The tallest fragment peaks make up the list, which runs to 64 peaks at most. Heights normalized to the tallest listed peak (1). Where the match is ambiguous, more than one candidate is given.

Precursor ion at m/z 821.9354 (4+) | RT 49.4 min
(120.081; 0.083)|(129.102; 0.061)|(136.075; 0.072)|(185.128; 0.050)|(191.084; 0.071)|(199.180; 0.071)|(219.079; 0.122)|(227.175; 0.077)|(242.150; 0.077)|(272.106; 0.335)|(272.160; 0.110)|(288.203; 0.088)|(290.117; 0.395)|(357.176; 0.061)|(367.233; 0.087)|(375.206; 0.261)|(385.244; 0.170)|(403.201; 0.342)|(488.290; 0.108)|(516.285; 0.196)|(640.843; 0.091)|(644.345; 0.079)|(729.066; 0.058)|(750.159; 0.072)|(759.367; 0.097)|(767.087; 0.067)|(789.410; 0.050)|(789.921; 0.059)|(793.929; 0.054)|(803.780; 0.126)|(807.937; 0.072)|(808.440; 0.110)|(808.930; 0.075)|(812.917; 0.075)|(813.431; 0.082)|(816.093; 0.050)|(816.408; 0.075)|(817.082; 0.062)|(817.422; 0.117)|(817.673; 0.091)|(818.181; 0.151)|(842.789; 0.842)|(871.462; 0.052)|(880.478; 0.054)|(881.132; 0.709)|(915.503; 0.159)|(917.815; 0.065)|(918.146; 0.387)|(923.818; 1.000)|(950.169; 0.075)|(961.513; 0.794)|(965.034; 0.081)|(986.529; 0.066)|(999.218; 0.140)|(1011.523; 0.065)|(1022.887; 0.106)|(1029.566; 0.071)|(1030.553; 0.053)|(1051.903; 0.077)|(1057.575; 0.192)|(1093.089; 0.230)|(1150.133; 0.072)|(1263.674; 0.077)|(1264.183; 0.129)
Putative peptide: MSALLQDPMIAGQVSKPLLSVRSEMNAELR
Chance of being right: 0.99
Elemental formula: C140H242N40O44S3 | Monoisotopic mass: 3283.7091 Da | Explained intensity: 77% | Backbone bonds with an ion: 14 of 29 | Precursor neutral mass: 3283.712 Da
Peak assignments:
288.203 y2
807.937 y14^2
915.503 y16^2
965.034 y17^2
1057.575 y19^2
1093.089 y20^2
729.066 y20^3
1263.674 y23^2
842.789 y23^3
881.132 y24^3
923.818 y25^3
961.513 y26^3
999.218 y27^3
1022.887 y28^3
1051.903 y29^3
219.079 b2
290.117 b3
403.201 b4
516.285 b5
644.345 b6
759.367 b7
808.440 b23^3
272.106 b3-H2O
191.084 a2
375.206 a4
488.290 a5
817.422 parent-H2O^4
817.673 parent-NH3^4
185.128 int. AL
199.180 int. LL-CO
227.175 int. LL
242.150 int. LQ
272.160 int. SAL
357.176 int. LQD
385.244 int. SALL
1264.183 y23^2 M+1

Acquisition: Recorded for this sample: run type: standard. Fragmentation mode: HCD. These are synthetic peptides, not a digest.